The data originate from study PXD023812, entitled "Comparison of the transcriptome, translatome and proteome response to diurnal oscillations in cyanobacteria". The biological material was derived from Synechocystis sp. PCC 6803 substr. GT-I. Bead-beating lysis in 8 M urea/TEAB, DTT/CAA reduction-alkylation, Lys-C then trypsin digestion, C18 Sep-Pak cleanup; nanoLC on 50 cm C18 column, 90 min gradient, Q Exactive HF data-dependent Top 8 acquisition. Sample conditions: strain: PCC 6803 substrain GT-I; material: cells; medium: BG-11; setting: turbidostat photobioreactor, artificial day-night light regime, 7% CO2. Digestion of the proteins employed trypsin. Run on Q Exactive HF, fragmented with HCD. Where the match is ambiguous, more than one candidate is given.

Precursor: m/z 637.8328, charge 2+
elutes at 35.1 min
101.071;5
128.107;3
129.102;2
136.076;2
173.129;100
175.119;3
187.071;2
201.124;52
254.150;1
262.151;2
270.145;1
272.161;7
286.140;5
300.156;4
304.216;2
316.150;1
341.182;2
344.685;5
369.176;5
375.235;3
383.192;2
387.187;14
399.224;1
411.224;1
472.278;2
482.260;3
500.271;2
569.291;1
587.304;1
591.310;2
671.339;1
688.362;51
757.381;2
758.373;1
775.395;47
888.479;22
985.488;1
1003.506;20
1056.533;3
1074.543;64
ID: TVADLSPSEISR, probability 99%
Modifications: none
Elemental formula: C53H91N15O21
Precursor mass error: -0.3 ppm
Source protein: Slr2025 protein (slr2025, P73244)
Residues: 120-131
Precursor neutral mass: 1273.651 Da
Explained peaks: a2 = 173.129; y1 = 175.119; internal AD = 187.071; b2 = 201.124; b3-H2O = 254.150; y2 = 262.151; b3 = 272.161; internal VAD = 286.140; internal ADL = 300.156; internal DLS = 316.150; y6++ = 344.685; b4-H2O = 369.176; y3 = 375.235; b4 = 387.187; internal VADL = 399.224; a5 = 472.278; b5-H2O = 482.260; b5 = 500.271; b6-H2O = 569.291; b6 = 587.304; y5 = 591.310; y6-NH3 = 671.339; y6 = 688.362; y7-H2O = 757.381; y7-NH3 = 758.373; y7 = 775.395; y8 = 888.479; y9-H2O = 985.488; y9 = 1003.506; y10-H2O = 1056.533; y10 = 1074.543